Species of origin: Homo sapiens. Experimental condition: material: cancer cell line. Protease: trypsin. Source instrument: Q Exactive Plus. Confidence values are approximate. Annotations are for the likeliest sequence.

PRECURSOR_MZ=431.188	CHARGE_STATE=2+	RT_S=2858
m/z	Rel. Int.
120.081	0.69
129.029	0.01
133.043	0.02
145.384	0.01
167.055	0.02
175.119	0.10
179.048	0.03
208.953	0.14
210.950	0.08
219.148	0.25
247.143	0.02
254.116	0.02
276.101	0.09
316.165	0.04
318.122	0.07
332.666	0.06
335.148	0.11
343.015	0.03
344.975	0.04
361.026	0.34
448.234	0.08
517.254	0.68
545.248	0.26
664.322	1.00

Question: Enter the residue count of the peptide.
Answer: A total of 7 residues.

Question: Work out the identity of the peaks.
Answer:
175.12 y1 +R
448.23 y4 +MAA
247.14 b2 +VF
517.25 y5-H3PO4
664.32 y6-H3PO4
332.67 y6-H3PO4^2
316.17 b3-H3PO4
219.15 a2
120.08 imm. F

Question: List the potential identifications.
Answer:
1. VFS(ph)MAAR: firm